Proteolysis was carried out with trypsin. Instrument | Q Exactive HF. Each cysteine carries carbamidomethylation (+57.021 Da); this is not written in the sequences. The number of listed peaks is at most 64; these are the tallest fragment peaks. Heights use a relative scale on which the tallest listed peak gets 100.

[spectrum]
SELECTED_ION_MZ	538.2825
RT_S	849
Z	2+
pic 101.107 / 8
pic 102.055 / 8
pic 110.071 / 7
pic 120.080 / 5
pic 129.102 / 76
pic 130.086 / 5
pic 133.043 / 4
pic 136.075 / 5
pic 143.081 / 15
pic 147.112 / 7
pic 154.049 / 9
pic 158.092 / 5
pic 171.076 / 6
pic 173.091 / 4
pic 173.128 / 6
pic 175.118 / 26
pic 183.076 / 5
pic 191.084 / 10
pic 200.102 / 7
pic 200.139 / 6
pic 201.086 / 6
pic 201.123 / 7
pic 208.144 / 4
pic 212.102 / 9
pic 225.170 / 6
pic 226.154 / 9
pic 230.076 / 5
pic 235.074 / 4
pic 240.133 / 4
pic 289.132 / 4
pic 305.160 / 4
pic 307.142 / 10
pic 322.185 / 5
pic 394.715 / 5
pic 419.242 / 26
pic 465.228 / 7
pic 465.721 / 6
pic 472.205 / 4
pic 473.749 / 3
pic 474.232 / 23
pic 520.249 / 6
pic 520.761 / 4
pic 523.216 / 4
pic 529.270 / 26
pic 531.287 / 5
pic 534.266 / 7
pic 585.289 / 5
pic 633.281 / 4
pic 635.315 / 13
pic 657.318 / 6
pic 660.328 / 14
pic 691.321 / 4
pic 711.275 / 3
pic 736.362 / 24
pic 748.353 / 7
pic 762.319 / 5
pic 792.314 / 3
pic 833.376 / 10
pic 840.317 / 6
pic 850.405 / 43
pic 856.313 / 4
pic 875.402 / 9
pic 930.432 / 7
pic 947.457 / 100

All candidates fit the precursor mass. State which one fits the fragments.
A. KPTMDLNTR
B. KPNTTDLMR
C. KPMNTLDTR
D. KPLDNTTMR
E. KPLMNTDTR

B, i.e. KPNTTDLMR. Matched ions (b and y): 5 for A, 10 for B, 5 for C, 5 for D and 5 for E.

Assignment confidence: confident, 99%
Ion assignments: 175.118 y1 | 419.242 y3 | 534.266 y4 | 635.315 y5 | 736.362 y6 | 850.405 y7 | 947.457 y8 | 474.232 y8++ | 226.154 b2 | 657.318 b6 | 158.092 y1-NH3 | 289.132 y2-NH3 | 833.376 y7-NH3 | 930.432 y8-NH3 | 465.228 y8-H2O++ | 465.721 y8-NH3++ | 208.144 b2-H2O | 322.185 b3-H2O | 101.107 a1 | 529.270 precursor-H2O++ | 212.102 internal-PN